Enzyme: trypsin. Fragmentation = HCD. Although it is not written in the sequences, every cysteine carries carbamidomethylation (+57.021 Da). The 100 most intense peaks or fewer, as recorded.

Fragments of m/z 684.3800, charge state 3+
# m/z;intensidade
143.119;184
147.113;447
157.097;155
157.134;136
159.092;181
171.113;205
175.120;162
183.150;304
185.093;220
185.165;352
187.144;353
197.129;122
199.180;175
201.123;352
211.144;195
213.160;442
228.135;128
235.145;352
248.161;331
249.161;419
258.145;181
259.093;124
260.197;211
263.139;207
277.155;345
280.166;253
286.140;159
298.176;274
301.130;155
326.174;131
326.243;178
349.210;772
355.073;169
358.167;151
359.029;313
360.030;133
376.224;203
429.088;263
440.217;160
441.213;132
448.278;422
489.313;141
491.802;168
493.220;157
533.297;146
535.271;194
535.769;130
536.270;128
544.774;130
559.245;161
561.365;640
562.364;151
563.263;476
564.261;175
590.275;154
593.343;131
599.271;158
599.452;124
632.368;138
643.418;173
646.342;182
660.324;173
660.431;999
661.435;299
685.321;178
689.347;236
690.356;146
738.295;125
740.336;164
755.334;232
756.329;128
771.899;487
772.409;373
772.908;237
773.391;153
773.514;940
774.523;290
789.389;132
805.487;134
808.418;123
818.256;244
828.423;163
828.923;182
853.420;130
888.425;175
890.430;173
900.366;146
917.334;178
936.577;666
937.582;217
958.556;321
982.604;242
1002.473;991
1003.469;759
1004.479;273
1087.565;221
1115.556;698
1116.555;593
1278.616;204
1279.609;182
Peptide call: YVYHPLDNIYLVLVTTK [firm]
Mods: none; Error: +2.1 ppm; Share of listed intensity explained: 48%
Peak annotations:
147.113	y1+
248.161	y2+
349.210	y3+
448.278	y4+
561.365	y5+
660.431	y6+
773.514	y7+
936.577	y8+
263.139	b2+
563.263	b4+
773.391	b6+
888.425	b7+
1002.473	b8+
1115.556	b9+
1278.616	b10+
493.220	b8-NH3++
235.145	a2+
535.271	a4+
1087.565	a9+
326.174	int(PLD)
326.243	int(LVL)
376.224	int(YLV)
440.217	int(PLDN)
536.270	a4+ 13C
562.364	y5+ 13C
661.435	y6+ 13C
774.523	y7+ 13C
937.582	y8+ 13C
1003.469	b8+ 13C
1004.479	b8+ 13C2
1116.555	b9+ 13C
1279.609	b10+ 13C